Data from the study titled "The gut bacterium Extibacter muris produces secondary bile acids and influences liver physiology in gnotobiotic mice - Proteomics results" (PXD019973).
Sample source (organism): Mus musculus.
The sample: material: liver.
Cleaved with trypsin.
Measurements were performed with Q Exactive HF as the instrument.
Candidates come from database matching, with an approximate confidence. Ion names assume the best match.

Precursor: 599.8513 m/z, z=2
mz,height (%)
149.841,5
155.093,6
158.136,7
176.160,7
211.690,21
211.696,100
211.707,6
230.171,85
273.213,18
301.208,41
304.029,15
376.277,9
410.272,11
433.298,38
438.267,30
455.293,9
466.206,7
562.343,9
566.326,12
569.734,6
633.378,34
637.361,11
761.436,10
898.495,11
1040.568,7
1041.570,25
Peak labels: y1 (376.277), y2 (433.298), y3 (562.343), y4 (633.378), y5 (761.436), y6 (898.495), b1 (301.208), b2 (438.267), b3 (566.326), b4 (637.361), a1 (273.213), a2 (410.272), internal HQAE (466.206), intact tag (230.171)
Leading candidate: [+229.1629]-AHQAEGK[+229.1629]
Match confidence: 99%
Mods: a TMT 6/10/11-plex tag on the N-terminus and a TMT 6/10/11-plex tag on K7
Bond coverage: 6 of 6
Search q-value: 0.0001
Observed mass: 1197.688 Da